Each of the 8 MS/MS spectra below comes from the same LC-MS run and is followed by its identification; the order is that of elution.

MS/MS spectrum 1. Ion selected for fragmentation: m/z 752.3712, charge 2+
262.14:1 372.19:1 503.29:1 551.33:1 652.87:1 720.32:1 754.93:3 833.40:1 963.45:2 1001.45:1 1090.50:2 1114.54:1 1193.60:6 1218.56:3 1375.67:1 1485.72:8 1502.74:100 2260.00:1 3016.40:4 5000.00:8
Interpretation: EIQERDETIQDK
How sure: very likely, 90%
Precursor mass error: +4.4 ppm
Share of listed intensity explained: 4%
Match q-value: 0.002
Peak assignments: 262.14 = y2, 372.19 = y3-H2O, 503.29 = y4, 1001.45 = b8, 1114.54 = b9

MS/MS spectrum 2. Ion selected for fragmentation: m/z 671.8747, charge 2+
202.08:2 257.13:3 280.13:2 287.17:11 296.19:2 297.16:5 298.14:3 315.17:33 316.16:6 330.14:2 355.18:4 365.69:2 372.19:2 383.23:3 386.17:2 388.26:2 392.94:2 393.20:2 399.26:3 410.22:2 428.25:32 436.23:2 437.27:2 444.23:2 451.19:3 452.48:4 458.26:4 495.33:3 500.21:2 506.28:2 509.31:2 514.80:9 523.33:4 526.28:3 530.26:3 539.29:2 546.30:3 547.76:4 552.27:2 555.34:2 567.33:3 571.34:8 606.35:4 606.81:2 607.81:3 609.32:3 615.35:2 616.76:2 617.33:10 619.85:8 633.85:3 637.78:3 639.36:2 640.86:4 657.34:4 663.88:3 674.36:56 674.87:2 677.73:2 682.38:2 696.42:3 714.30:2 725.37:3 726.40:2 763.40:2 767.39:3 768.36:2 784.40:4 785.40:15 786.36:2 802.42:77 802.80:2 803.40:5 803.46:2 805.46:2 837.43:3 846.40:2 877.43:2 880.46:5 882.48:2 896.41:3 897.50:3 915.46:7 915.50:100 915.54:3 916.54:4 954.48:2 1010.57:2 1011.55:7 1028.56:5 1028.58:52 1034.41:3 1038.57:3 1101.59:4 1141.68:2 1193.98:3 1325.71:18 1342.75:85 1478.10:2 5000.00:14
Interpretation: NSLIIQGAENKR
How sure: near certain, 99%
Precursor mass error: -1.2 ppm
Share of listed intensity explained: 71%
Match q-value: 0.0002
Peak assignments: 202.08 = b2, 257.13 = internal QGA, 287.17 = a3, 297.16 = b3-H2O, 298.14 = b3-NH3, 315.17 = b3, 372.19 = internal ENK, 386.17 = internal QGAE, 393.20 = y7-NH3++, 428.25 = b4, 458.26 = y8++, 506.28 = y9-NH3++, 514.80 = y9++, 523.33 = b5-H2O, 546.30 = y4, 571.34 = y10++, 606.35 = y11-NH3++, 617.33 = y5, 657.34 = y6-NH3, 674.36 = y6, 726.40 = b7, 784.40 = y7-H2O, 785.40 = y7-NH3, 802.42 = y7, 897.50 = y8-H2O, 915.50 = y8, 1010.57 = y9-H2O, 1011.55 = y9-NH3, 1028.58 = y9, 1141.68 = y10, 1342.75 = p

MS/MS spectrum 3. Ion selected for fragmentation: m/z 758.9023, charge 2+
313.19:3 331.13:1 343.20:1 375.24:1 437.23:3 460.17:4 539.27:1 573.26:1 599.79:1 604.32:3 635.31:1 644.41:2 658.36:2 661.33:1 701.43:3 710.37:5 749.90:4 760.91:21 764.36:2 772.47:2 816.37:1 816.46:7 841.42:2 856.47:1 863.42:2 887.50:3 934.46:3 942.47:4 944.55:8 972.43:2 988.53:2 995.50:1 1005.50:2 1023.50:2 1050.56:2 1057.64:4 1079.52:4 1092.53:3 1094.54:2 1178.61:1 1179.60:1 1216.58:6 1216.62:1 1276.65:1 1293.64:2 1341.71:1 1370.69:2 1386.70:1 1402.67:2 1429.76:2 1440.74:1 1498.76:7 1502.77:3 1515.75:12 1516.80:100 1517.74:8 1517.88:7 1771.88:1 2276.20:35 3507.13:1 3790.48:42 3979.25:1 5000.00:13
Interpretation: SNEEIKDTVNLVR
How sure: very likely, 90%
Precursor mass error: +0.5 ppm
Share of listed intensity explained: 37%
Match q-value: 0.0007
Peak assignments: 331.13 = b3, 460.17 = b4, 573.26 = b5, 658.36 = y11++, 701.43 = y6, 749.90 = p-H2O++, 816.37 = b7, 816.46 = y7, 944.55 = y8, 1057.64 = y9, 1429.76 = y12, 1516.80 = p

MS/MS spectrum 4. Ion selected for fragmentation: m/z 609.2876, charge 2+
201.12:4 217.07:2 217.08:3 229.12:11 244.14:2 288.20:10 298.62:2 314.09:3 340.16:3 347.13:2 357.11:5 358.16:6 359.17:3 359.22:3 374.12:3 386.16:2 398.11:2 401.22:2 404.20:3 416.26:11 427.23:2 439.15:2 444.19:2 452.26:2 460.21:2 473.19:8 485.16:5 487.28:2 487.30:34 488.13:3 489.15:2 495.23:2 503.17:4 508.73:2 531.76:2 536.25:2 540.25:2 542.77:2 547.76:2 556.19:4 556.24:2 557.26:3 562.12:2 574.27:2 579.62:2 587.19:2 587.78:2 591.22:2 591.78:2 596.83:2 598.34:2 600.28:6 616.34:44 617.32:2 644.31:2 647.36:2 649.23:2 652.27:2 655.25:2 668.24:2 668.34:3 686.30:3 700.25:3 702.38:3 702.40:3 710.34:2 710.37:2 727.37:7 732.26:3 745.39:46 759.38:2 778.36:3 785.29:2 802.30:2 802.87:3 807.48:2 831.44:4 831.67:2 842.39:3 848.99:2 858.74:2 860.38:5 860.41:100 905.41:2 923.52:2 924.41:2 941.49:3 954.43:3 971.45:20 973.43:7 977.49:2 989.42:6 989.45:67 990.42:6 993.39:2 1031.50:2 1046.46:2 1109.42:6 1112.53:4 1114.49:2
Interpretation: DLEDEEAQIR
How sure: near certain, 99%
Precursor mass error: +2.9 ppm
Share of listed intensity explained: 66%
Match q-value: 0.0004
Peak assignments: 201.12 = a2, 229.12 = b2, 288.20 = y2, 358.16 = b3, 374.12 = internal EDE, 416.26 = y3, 473.19 = b4, 487.30 = y4, 495.23 = y8++, 503.17 = internal EDEE, 542.77 = y9-H2O++, 600.28 = p-H2O++, 616.34 = y5, 727.37 = y6-H2O, 745.39 = y6, 802.30 = b7, 842.39 = y7-H2O, 860.41 = y7, 971.45 = y8-H2O, 989.45 = y8

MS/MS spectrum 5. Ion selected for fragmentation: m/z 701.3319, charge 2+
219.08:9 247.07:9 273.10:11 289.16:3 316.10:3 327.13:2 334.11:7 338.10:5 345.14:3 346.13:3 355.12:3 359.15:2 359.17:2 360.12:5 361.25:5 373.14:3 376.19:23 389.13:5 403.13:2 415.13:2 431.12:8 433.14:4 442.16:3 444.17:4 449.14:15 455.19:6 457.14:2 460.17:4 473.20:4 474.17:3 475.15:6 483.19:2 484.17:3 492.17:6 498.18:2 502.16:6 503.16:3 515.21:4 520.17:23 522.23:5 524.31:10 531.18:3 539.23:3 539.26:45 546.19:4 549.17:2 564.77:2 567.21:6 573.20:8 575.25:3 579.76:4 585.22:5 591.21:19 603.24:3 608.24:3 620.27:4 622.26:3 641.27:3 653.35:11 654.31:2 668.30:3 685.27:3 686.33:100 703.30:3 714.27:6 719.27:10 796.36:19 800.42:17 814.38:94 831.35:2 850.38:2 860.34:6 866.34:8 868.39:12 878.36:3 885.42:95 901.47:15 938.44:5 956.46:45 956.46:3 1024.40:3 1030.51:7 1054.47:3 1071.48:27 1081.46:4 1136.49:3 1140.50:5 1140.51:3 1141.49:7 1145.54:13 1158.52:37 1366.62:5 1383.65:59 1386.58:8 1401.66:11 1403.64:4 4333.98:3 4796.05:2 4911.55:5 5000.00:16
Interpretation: QQDETFEYLTK
How sure: very likely, 90%
Precursor mass error: +2.3 ppm
Share of listed intensity explained: 11%
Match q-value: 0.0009
Peak assignments: 355.12 = b3-NH3, 361.25 = y3, 483.19 = b4-H2O, 484.17 = b4-NH3, 524.31 = y4, 585.22 = b5-NH3, 653.35 = y5, 800.42 = y6, 860.34 = b7-H2O, 878.36 = b7, 901.47 = y7, 1024.40 = b8-NH3, 1030.51 = y8, 1136.49 = b9-H2O, 1145.54 = y9, 1401.66 = p

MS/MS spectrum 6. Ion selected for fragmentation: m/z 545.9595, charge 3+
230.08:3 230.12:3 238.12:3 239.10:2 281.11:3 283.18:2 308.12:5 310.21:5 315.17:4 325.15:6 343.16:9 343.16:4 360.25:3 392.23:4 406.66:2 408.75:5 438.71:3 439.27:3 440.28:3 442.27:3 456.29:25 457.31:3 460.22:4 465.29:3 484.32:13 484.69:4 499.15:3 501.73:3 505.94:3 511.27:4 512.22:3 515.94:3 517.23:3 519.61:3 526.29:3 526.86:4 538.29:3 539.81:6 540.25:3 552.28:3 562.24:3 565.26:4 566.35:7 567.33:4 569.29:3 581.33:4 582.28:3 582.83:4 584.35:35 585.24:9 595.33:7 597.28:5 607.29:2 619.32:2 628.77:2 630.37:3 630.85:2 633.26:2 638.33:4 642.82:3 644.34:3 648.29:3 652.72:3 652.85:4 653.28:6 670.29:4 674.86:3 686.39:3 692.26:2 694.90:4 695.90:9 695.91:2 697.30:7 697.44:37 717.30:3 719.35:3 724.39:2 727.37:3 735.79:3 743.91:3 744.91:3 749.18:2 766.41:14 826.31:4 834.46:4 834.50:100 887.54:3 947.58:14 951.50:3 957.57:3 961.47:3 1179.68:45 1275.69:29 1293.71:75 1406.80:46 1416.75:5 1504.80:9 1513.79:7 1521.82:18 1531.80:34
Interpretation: NDLNTMIHLQPAIR
How sure: near certain, 99%
Precursor mass error: +0.3 ppm
Share of listed intensity explained: 59%
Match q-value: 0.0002
Peak assignments: 230.08 = b2, 315.17 = a3, 325.15 = b3-H2O, 343.16 = b3, 439.27 = y4-NH3, 456.29 = y4, 460.22 = internal LNTM, 539.81 = y9++, 540.25 = b5-H2O, 567.33 = y5-NH3, 581.33 = y10-H2O++, 582.28 = b10-NH3++, 584.35 = y5, 694.90 = y12-H2O++, 697.44 = y6, 834.50 = y7, 947.58 = y8, 1179.68 = y10, 1275.69 = y11-H2O, 1293.71 = y11, 1406.80 = y12, 1504.80 = y13-NH3, 1521.82 = y13

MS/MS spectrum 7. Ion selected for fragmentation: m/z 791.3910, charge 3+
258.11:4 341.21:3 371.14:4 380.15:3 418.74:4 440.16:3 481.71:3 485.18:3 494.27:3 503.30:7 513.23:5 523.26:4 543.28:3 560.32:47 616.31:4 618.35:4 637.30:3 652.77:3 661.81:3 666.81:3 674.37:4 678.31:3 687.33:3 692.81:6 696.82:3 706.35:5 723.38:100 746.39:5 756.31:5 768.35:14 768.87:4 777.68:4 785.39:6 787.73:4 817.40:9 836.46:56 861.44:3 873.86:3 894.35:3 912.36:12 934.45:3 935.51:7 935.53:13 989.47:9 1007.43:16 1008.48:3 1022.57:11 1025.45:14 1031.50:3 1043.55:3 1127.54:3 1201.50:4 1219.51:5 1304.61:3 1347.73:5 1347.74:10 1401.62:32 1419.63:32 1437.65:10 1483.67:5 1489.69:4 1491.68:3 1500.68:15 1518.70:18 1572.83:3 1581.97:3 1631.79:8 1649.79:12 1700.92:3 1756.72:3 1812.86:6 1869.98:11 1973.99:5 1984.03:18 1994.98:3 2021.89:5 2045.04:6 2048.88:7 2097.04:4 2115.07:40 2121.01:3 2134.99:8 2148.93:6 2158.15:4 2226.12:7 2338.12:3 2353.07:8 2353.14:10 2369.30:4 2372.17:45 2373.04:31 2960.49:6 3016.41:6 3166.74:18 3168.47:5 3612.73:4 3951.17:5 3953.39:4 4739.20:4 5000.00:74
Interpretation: EQMNGNTHIPDLSILYGNTVR
How sure: very likely, 90%
Precursor mass error: -3.3 ppm
Share of listed intensity explained: 28%
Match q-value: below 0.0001
Peak assignments: 258.11 = b2, 371.14 = b3-H2O, 485.18 = b4-H2O, 513.23 = b9++, 666.81 = b12-H2O++, 674.37 = y12++, 785.39 = p-H2O+++, 894.35 = b8-H2O, 912.36 = b8, 935.51 = y17++, 935.53 = y8, 1007.43 = b9-H2O, 1022.57 = y9, 1025.45 = b9, 1219.51 = b11-H2O, 1347.73 = y12, 1419.63 = b13-H2O, 1437.65 = b13, 1869.98 = y17, 1984.03 = y18, 2097.04 = y19-H2O, 2115.07 = y19, 2226.12 = y20-NH3, 2372.17 = p

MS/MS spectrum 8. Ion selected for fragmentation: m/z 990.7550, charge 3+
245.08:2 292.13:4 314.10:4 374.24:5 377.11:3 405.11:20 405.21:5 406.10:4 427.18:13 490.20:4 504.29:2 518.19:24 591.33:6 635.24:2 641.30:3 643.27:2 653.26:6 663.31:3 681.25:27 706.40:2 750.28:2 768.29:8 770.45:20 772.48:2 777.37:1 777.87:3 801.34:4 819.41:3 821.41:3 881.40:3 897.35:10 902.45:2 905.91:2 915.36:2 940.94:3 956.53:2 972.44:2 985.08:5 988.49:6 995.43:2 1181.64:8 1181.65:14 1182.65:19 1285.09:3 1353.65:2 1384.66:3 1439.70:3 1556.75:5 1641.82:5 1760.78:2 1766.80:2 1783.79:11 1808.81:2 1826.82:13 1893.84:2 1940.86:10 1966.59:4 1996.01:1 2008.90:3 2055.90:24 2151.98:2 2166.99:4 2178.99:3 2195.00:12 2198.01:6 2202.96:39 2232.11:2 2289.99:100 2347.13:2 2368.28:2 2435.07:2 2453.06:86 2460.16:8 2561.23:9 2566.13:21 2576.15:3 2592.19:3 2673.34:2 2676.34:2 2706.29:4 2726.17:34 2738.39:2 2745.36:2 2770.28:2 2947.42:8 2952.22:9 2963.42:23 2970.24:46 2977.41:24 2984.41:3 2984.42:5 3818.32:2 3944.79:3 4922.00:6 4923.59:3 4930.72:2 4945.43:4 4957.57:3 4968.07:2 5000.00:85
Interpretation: DEC(+57.02)LYSFDNPESEHGLYIC(+57.02)MSTFR
How sure: very likely, 90%
Precursor mass error: +4.2 ppm
Share of listed intensity explained: 53%
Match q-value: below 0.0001
Peak assignments: 245.08 = b2, 377.11 = a3, 405.11 = b3, 490.20 = a4, 518.19 = b4, 641.30 = y5, 653.26 = a5, 681.25 = b5, 750.28 = b6-H2O, 768.29 = b6, 801.34 = y6, 897.35 = b7-H2O, 915.36 = b7, 985.08 = p-NH3+++, 1384.66 = y11, 1808.81 = y15-H2O, 1826.82 = y15, 1940.86 = y16, 2055.90 = y17, 2202.96 = y18, 2289.99 = y19, 2453.06 = y20, 2566.13 = y21, 2726.17 = y22, 2970.24 = p

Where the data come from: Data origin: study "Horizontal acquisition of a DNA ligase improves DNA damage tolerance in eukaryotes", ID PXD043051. In terms of species, the sample is from Adineta vaga. Sample conditions: material: whole animal soluble protein extract. Protease used: trypsin. The measurements were made on timsTOF Pro.